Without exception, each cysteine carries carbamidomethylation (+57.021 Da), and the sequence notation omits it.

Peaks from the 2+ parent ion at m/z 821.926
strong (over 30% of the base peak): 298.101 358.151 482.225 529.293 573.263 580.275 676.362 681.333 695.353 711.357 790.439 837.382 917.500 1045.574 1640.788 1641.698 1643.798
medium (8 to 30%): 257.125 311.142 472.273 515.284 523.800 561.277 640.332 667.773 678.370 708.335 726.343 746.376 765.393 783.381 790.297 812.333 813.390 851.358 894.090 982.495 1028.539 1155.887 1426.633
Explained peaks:
m/z 311.142: b2
m/z 472.273: y4
m/z 529.293: y5
m/z 580.275: b5-H2O
m/z 676.362: y6
m/z 708.335: b6-H2O
m/z 726.343: b6
m/z 837.382: b7-NH3
m/z 917.500: y8
m/z 1028.539: y9-NH3
m/z 1045.574: y9
Candidate: FYTSVQQIFGPEVK
Match confidence: fairly confident
PTMs: none
Formula: C78H115N17O22
Theoretical neutral mass: 1641.8403 Da
Cleavages seen: 6 of 13
Protein's organism: Mus musculus

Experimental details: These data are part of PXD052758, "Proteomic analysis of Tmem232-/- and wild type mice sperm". The biological material was derived from Mus musculus. Experimental condition: material: sperm from caudal epididymis; time: 8 weeks old; multiplexed genotypes: Tmem232 knockout and wild type. Cleavage enzyme: trypsin. Analysis was carried out on timsTOF Pro. Processing: isotope clusters collapsed and converted to charge 1; other peaks left as measured.